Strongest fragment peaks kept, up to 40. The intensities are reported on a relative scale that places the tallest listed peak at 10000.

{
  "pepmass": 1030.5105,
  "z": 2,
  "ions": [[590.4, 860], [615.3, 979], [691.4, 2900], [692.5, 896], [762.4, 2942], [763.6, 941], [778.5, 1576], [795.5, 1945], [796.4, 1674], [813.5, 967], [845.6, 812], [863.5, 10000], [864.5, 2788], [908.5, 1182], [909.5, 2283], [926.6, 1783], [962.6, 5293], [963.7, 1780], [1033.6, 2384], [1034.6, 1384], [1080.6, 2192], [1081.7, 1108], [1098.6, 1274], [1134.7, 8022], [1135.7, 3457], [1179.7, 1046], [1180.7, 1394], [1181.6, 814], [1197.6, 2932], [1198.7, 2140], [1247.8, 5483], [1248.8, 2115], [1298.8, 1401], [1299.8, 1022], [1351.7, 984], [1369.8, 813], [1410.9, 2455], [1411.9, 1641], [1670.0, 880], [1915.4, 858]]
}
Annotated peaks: 590.4: y5; 691.4: y6; 762.4: y7; 863.5: y8; 962.6: y9; 1033.6: y10; 1134.7: y11; 1247.8: y12; 1410.9: y13; 1670.0: y16; 813.5: b7; 926.6: b8; 1098.6: b10; 1197.6: b11; 1298.8: b12; 1369.8: b13; 795.5: b7-18; 908.5: b8-18; 1080.6: b10-18; 1179.7: b11-18; 1351.7: b13-18; 692.5: y6+i; 763.6: y7+i; 864.5: y8+i; 963.7: y9+i; 1034.6: y10+i; 1081.7: b10-18+i; 1135.7: y11+i; 1198.7: b11+i; 1248.8: y12+i; 1299.8: b12+i; 1411.9: y13+i
Rank 1: GE(+57.02)FTGTYITAVTATSNEIK
Est. probability: 0.40
Close rivals: (+57.02)-GEFTGTYITAVTATSNEIK, 0.20; something unlisted, 0.40

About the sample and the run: The sample was prepared from Homo sapiens. BioID proximity biotinylation was used to map the in-cell neighbours of the invadopodia protein Tks5 in MDA-MB-231 breast cancer cells seeded on gelatin. Biotinylated proteins captured from cells expressing full-length Tks5-BirA*, PX-domain-deleted Tks5-BirA* (short form, not localized to invadopodia) or BirA* alone were compared by label-free quantification, with biological duplicates each injected three times. Conditions of this sample: strain: MDA-MB-231; material: cells; extract: avidin pulldown of biotinylated proteins. The proteins had been digested by trypsin. Instrument used: LTQ Orbitrap Velos. Expect fragment mass errors of up to 0.5 m/z.